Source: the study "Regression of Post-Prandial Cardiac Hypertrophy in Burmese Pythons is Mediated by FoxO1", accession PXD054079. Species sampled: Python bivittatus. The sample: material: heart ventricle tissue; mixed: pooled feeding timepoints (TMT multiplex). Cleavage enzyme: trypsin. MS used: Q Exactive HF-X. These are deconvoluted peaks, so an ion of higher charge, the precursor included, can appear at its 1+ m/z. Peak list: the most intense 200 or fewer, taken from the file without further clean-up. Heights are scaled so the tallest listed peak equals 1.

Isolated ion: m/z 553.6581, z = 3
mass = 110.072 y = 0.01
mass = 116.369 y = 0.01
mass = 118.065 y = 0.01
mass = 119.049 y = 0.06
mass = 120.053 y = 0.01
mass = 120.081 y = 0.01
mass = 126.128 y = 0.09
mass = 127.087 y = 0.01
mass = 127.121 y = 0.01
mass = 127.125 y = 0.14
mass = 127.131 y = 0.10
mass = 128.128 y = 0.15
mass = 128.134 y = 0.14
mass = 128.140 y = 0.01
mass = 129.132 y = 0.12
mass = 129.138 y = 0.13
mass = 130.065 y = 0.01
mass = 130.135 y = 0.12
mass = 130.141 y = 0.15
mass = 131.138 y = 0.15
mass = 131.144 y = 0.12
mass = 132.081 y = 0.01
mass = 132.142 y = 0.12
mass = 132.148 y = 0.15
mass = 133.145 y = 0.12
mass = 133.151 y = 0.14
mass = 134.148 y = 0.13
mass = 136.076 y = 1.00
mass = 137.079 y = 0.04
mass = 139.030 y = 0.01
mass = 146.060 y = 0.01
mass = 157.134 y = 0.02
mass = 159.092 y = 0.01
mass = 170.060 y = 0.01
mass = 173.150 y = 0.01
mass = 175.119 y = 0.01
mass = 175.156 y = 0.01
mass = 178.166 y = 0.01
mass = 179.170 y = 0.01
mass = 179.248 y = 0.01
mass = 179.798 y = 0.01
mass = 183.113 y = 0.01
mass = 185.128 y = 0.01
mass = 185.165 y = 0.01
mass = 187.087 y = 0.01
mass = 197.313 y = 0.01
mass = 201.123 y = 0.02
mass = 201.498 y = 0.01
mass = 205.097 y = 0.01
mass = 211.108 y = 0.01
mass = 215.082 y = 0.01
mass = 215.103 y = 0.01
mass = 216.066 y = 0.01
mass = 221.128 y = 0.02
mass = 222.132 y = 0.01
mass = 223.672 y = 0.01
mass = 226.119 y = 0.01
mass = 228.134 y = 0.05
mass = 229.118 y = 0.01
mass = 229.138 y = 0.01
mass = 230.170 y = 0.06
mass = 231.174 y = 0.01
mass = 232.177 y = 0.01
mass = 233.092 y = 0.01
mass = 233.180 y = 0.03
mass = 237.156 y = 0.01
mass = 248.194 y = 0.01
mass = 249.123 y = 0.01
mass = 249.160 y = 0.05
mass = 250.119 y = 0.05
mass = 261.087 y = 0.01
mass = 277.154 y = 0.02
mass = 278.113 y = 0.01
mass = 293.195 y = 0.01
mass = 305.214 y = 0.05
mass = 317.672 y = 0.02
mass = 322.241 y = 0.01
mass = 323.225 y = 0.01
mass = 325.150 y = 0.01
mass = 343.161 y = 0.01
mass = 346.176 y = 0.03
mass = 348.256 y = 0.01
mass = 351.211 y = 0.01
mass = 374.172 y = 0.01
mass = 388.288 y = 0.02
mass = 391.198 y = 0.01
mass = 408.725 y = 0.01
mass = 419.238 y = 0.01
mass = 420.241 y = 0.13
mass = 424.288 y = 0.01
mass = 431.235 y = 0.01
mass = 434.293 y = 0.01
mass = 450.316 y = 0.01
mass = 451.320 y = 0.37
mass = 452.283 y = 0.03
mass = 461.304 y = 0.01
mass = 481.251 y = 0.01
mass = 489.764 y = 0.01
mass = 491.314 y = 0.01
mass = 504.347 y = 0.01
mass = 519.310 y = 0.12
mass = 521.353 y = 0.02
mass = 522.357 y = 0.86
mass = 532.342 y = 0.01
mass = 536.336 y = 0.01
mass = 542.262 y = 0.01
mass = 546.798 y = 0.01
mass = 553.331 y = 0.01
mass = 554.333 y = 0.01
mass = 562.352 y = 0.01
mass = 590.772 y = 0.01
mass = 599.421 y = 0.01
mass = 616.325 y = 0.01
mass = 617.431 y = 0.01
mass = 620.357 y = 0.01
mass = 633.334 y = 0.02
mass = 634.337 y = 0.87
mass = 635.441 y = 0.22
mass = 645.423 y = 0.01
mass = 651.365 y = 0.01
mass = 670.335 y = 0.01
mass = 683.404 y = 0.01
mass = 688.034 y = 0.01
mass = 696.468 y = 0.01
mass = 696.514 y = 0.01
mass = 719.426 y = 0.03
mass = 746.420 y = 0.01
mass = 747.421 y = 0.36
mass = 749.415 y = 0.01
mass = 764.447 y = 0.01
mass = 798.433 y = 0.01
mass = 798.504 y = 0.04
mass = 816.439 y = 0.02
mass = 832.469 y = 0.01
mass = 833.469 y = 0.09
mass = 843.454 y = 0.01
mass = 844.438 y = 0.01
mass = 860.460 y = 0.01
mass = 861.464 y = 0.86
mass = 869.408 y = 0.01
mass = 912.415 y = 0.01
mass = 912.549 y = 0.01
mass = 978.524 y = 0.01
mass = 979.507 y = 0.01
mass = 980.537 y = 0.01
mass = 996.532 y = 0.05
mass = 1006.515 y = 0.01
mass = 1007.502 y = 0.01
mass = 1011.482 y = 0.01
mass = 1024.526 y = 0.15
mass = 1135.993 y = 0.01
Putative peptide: [TMTpro]-DVDLNYLAK[TMTpro]
P(correct): 99%
Alternatives: nothing close
Calculated monoisotopic mass: 1657.9536 Da
Error: -0.7 ppm
Intensity explained: 91%
Bonds covered: 8 of 8
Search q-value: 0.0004
Protein: Transitional endoplasmic reticulum ATPase (LOC103049372, A0A9F5J2X7)
Position in protein: 677-685
Residues the ladder does not order: none
Fragment annotation:
- 451.320: y1 +K[TMTpro]
- 522.357: y2 +A
- 635.441: y3 +L
- 798.504: y4 +Y
- 912.549: y5 +N
- 420.241: b1 +[TMTpro]-D
- 519.310: b2 +V
- 634.337: b3 +D
- 747.421: b4 +L
- 861.464: b5 +N
- 1024.526: b6 +Y
- 434.293: y1-17
- 504.347: y2-18
- 617.431: y3-18
- 616.325: b3-18
- 843.454: b5-18
- 844.438: b5-17
- 1006.515: b6-18
- 1007.502: b6-17
- 491.314: a2
- 719.426: a4
- 833.469: a5
- 996.532: a6
- 157.134: internal-LA-28
- 185.128: internal-LA
- 201.123: internal-DL-28
- 215.103: internal-VD
- 228.134: internal-LN
- 229.118: internal-DL
- 249.160: internal-YL-28
- 250.119: internal-NY-28
- 277.154: internal-YL
- 278.113: internal-NY
- 343.161: internal-DLN
- 391.198: internal-LNY
- 136.076: imm Y
- 305.214: intact tag
- 126.128: reporter ion
- 127.121: reporter ion
- 127.125: reporter ion
- 127.131: reporter ion
- 128.128: reporter ion
- 128.134: reporter ion
- 128.140: reporter ion
- 129.132: reporter ion
- 129.138: reporter ion
- 130.135: reporter ion
- 130.141: reporter ion
- 131.138: reporter ion
- 131.144: reporter ion
- 132.142: reporter ion
- 132.148: reporter ion
- 133.145: reporter ion
- 133.151: reporter ion
- 134.148: reporter ion
- 137.079: imm Y M+1
- 229.138: internal-LN M+1